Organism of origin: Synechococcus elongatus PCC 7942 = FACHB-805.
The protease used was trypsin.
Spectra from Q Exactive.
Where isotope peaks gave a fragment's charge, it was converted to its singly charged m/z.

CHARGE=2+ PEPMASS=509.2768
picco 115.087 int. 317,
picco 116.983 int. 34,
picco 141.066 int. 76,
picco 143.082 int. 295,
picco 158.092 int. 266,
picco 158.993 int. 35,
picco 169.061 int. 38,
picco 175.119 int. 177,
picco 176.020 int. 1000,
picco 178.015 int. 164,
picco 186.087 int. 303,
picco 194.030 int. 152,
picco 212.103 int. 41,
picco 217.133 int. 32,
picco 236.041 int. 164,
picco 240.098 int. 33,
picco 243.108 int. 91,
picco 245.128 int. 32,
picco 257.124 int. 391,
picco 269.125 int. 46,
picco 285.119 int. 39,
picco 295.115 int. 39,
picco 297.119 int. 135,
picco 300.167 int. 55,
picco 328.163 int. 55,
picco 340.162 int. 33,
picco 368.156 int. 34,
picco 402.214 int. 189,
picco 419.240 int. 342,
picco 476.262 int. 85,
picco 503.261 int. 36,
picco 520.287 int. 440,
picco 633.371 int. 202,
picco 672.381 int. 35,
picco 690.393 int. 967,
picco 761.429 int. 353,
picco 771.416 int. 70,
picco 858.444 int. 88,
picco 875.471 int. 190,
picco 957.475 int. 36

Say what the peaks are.
175.119	y1
419.240	y3
520.287	y4
633.371	y5
690.393	y6
761.429	y7
875.471	y8
143.082	b2
257.124	b3
328.163	b4
158.092	y1-NH3
402.214	y3-NH3
503.261	y4-NH3
672.381	y6-H2O
858.444	y8-NH3
240.098	b3-NH3
368.156	b5-NH3
115.087	a2
300.167	a4
186.087	internal AN
217.133	internal PF-CO
243.108	internal NAG
245.128	internal PF

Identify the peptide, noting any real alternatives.
* AANAGLTPFR (99%)